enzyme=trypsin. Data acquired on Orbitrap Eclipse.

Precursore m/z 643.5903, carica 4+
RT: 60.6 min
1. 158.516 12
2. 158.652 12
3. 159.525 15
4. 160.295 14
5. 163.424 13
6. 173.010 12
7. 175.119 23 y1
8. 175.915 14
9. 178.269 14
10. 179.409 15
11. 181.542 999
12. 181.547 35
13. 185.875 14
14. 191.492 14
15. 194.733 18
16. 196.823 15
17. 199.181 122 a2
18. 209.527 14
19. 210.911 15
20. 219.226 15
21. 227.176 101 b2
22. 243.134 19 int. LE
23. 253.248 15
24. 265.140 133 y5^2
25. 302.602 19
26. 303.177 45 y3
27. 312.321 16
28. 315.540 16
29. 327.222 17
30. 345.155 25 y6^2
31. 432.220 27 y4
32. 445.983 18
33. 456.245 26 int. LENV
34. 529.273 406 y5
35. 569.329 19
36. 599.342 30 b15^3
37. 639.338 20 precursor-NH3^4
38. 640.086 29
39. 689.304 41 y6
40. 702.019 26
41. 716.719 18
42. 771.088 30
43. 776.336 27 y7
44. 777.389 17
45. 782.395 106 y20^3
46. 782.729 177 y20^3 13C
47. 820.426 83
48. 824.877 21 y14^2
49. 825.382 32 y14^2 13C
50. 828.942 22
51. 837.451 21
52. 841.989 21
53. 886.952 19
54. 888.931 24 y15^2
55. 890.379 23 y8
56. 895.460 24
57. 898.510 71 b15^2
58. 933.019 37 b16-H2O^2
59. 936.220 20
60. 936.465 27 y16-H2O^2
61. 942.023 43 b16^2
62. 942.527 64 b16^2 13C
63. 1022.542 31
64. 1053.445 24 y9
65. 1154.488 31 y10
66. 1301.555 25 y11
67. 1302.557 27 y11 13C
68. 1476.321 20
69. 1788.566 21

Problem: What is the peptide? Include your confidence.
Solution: ILLENVLKPLHFTYNSC[Carbamidomethyl]PEGAR 0.99

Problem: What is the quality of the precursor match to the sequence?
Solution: Using the theoretical m/z of 643.5902, one obtains an error of +0.2 ppm.

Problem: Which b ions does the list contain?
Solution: b2, b15 and b16.

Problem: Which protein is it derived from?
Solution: Ubiquitin-protein ligase E3C (UBE3C, Q15386), residues 236 to 257.

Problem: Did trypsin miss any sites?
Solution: None present.